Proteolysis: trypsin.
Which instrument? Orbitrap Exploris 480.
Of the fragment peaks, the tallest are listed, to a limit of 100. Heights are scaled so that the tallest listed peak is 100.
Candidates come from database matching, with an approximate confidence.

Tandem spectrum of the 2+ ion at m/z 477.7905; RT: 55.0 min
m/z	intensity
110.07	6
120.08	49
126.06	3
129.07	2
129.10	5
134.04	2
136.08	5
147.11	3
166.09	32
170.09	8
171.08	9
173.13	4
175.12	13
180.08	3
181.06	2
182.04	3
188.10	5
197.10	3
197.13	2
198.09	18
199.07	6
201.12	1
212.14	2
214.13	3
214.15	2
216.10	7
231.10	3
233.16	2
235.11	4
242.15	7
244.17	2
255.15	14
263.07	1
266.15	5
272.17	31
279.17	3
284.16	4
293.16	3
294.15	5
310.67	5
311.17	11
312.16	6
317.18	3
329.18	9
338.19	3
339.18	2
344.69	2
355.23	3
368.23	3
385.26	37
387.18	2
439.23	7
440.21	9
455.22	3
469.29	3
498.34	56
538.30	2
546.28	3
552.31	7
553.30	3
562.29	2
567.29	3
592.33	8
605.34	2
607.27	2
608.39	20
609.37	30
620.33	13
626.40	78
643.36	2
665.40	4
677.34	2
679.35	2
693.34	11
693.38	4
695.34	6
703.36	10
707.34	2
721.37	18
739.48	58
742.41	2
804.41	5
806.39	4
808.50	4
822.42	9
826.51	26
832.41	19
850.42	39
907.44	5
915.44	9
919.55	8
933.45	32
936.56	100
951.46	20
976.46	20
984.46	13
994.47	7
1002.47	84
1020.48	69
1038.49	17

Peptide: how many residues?
Length: 8 residues.

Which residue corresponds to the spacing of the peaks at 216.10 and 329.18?
For a gap of 113.08, the match is leucine or isoleucine (L/I), with residue mass 113.08.

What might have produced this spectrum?
QSIQILPR - 99%

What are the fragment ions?
ion	m/z
y1+	175.12
a2+	188.10
b2-H2O+	198.09
b2-NH3+	199.07
b2+	216.10
y2-NH3+	255.15
y2+	272.17
b3-H2O+	311.17
b3-NH3+	312.16
b3+	329.18
int IQI	355.23
y3-NH3+	368.23
y3+	385.26
b4-H2O+	439.23
b4-NH3+	440.21
y4+	498.34
b5-H2O+	552.31
b5-NH3+	553.30
y5-NH3+	609.37
y5+	626.40
b6-H2O+	665.40
y6+	739.48
y7-H2O+	808.50
y7+	826.51

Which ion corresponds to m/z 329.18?
m/z 329.18 is b3+: the first 3 residues (QSI), charge 1+.

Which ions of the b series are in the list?
b2 and b3.

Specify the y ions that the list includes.
y1, y2, y3, y4, y5, y6 and y7.

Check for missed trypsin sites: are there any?
Count: 0.